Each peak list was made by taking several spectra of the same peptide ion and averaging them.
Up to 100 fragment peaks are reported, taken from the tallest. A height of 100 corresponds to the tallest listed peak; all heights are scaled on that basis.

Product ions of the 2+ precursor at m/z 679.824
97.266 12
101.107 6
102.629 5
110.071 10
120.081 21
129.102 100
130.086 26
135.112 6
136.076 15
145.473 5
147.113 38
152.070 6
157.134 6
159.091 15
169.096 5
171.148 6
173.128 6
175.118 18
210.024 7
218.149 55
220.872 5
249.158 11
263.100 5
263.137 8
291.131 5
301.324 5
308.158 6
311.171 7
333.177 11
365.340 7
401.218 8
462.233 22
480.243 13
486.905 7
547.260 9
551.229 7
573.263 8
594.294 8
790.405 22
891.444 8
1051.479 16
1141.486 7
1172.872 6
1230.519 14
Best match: KY[Oxidation]C[Carbamidomethyl]TPNVFDAK
Match probability: 0.99
Not ruled out: none in contention
Mods: oxidation on Y2 and carbamidomethylation on C3
Molecular formula: C60H91N15O19S
Theoretical neutral mass: 1357.6336 Da
Share of listed intensity explained: 70%
Cleavages seen: 8 of 10
Source protein: Phosphoserine aminotransferase (serC, P23721)
Position in protein: 112-122
Order not fixed by the main ion series: P5-V7
Ion assignments:
147.113 → y1
218.149 → y2
333.177 → y3
480.243 → y4
790.405 → y7
891.444 → y8
1051.479 → y9
1230.519 → y10
308.158 → b2
1141.486 → b9
129.102 → y1-18
130.086 → y1-17
462.233 → y4-18
291.131 → b2-17
551.229 → b4-18
101.107 → a1
263.100 → int FD
311.171 → int PNV
573.263 → int PNVFD
120.081 → imm. F
136.076 → imm. Y

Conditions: The biological material was derived from Escherichia coli. For these spectra the fragmentation method was HCD.